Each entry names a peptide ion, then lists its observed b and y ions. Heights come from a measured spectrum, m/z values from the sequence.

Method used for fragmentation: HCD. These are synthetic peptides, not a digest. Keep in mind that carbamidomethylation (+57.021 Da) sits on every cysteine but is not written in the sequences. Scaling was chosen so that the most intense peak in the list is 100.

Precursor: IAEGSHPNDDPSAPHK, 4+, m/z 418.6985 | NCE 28
```text
147.1128(7) = y(1)
185.1284(36) = b(2)
191.1159(5) = y(3)(2+)
226.6344(1) = y(4)(2+)
284.1717(13) = y(2)
314.1711(2) = b(3)
318.6768(100) = y(6)(2+)
376.1903(5) = y(7)(2+)
381.2245(44) = y(3)
452.2616(17) = y(4)
453.5410(4) = y(13)(3+)
461.2067(3) = b(9)(2+)
496.5552(4) = y(14)(3+)
518.7202(15) = b(10)(2+)
520.2342(12) = y(15)(3+)
539.2936(32) = y(5)
595.2834(3) = b(6)
607.7811(6) = y(11)(2+)
636.3464(49) = y(6)
651.2971(4) = y(12)(2+)
679.8078(75) = y(13)(2+)
744.3291(24) = y(14)(2+)
751.3734(4) = y(7)
1036.4330(5) = b(10)
1077.4960(12) = y(10)
```

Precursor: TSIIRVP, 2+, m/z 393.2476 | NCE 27
```text
116.0706(18) = y(1)
189.0870(25) = b(2)
215.1390(4) = y(2)
286.1818(2) = b(5)(2+)
299.2078(6) = y(5)(2+)
302.1711(1) = b(3)
371.2401(21) = y(3)
484.3242(100) = y(4)
571.3562(6) = b(5)
597.4083(99) = y(5)
670.4246(3) = b(6)
684.4403(40) = y(6)
```

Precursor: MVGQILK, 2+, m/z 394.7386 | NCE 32
```text
147.1128(36) = y(1)
231.1162(15) = b(2)
260.1969(49) = y(2)
288.1376(2) = b(3)
373.2809(22) = y(3)
416.1962(3) = b(4)
501.3395(3) = y(4)
558.3610(100) = y(5)
657.4294(46) = y(6)
```

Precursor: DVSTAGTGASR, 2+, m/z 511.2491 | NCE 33
```text
175.1190(10) = y(1)
215.1026(31) = b(2)
302.1347(9) = b(3)
390.2096(17) = y(4)
548.2787(87) = y(6)
619.3158(58) = y(7)
720.3635(29) = y(8)
807.3955(100) = y(9)
```

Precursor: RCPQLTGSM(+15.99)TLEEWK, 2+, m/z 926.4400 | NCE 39
```text
147.1128(76) = y(1)
317.1390(40) = b(2)
333.1921(100) = y(2)
450.7214(9) = b(8)(2+)
462.2347(11) = y(3)
542.2504(28) = b(4)
591.2773(9) = y(4)
655.3344(48) = b(5)
704.3614(7) = y(5)
756.3821(32) = b(6)
813.4036(26) = b(7)
900.4356(26) = b(8)
1047.4711(9) = b(9)
1148.5187(12) = b(10)
```

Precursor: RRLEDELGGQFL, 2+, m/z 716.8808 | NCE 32
```text
132.1019(13) = y(1)
279.1703(45) = y(2)
313.2095(6) = b(2)
400.2065(19) = b(6)(2+)
407.2289(3) = y(3)
426.2935(5) = b(3)
456.7485(13) = b(7)(2+)
485.2592(16) = b(8)(2+)
513.7700(25) = b(9)(2+)
521.2719(5) = y(5)
555.3362(6) = b(4)
577.7993(100) = b(10)(2+)
634.3559(7) = y(6)
651.3335(50) = b(11)(2+)
670.3631(76) = b(5)
763.3985(10) = y(7)
799.4057(7) = b(6)
878.4254(4) = y(8)
1026.5327(9) = b(9)
1120.5521(4) = y(10)
1154.5913(13) = b(10)
```

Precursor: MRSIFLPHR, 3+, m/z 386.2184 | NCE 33
```text
156.5926(2) = y(2)(2+)
175.1190(57) = y(1)
205.1190(18) = y(3)(2+)
261.6610(1) = y(4)(2+)
288.1489(5) = b(2)
312.1779(23) = y(2)
375.1809(15) = b(3)
409.2306(100) = y(3)
423.2387(1) = b(7)(2+)
488.2650(42) = b(4)
522.3147(8) = y(4)
635.3334(46) = b(5)
669.3831(2) = y(5)
748.4174(3) = b(6)
```

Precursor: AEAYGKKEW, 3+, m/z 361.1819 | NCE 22
```text
201.0870(41) = b(2)
205.0972(13) = y(1)
272.1241(2) = b(3)
324.1792(6) = y(5)(2+)
405.7109(26) = y(6)(2+)
441.2294(100) = y(7)(2+)
462.2347(6) = y(3)
505.7507(45) = y(8)(2+)
590.3297(3) = y(4)
647.3511(35) = y(5)
810.4145(7) = y(6)
```

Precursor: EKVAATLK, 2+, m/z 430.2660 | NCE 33
```text
147.1128(62) = y(1)
357.2133(12) = b(3)
365.7447(24) = y(7)(2+)
428.2504(25) = b(4)
432.2816(22) = y(4)
499.2875(3) = b(5)
503.3188(100) = y(5)
713.4192(2) = b(7)
730.4822(12) = y(7)
```

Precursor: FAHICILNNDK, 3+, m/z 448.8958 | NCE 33
```text
147.1128(84) = y(1)
219.1128(6) = b(2)
262.1397(23) = y(2)
302.1585(13) = y(5)(2+)
315.1469(14) = b(5)(2+)
356.1717(65) = b(3)
376.1827(42) = y(3)
469.2558(40) = b(4)
490.2256(100) = y(4)
563.7873(14) = y(9)(2+)
599.3058(25) = y(10)(2+)
603.3097(97) = y(5)
629.2864(87) = b(5)
716.3937(16) = y(6)
742.3705(32) = b(6)
876.4244(19) = y(7)
989.5084(11) = y(8)
```

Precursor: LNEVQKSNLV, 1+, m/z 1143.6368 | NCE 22
```text
228.1343(2) = b(2)
357.1768(8) = b(3)
456.2453(7) = b(4)
560.3402(25) = y(5)
584.3038(20) = b(5)
688.3988(20) = y(6)
712.3988(24) = b(6)
787.4672(8) = y(7)
799.4308(29) = b(7)
913.4738(23) = b(8)
916.5098(4) = y(8)
1026.5579(100) = b(9)
```

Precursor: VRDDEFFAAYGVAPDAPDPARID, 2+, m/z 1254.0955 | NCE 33
```text
256.1768(2) = b(2)
371.2037(4) = b(3)
403.2299(1) = y(3)
486.2307(15) = b(4)
571.3198(100) = y(5)
615.2733(3) = b(5)
686.3468(1) = y(6)
762.3417(1) = b(6)
783.3995(2) = y(7)
854.4366(38) = y(8)
980.4472(2) = b(8)
1051.4844(1) = b(9)
1066.5164(6) = y(10)
1131.0347(8) = b(21)(2+)
1137.5535(3) = y(11)
1187.5768(4) = b(22)(2+)
1214.5476(2) = b(10)
1236.6219(3) = y(12)
1293.6433(3) = y(13)
1370.6376(3) = b(12)
1441.6747(3) = b(13)
1456.7067(2) = y(14)
1527.7438(1) = y(15)
1653.7544(21) = b(15)
1936.8712(15) = b(18)
```

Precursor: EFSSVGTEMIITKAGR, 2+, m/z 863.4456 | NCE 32
```text
175.1190(11) = y(1)
232.1404(6) = y(2)
277.1183(16) = b(2)
303.1775(13) = y(3)
364.1503(6) = b(3)
431.2725(10) = y(4)
445.2680(2) = y(8)(2+)
451.1823(5) = b(4)
532.3202(25) = y(5)
560.3132(4) = y(10)(2+)
588.8239(10) = y(11)(2+)
638.3581(6) = y(12)(2+)
645.4042(27) = y(6)
681.8741(7) = y(13)(2+)
725.3901(10) = y(14)(2+)
758.4883(19) = y(7)
798.9243(4) = y(15)(2+)
889.5288(27) = y(8)
1018.5714(20) = y(9)
1119.6190(20) = y(10)
1176.6405(100) = y(11)
1275.7090(16) = y(12)
1362.7410(12) = y(13)
1449.7729(12) = y(14)
```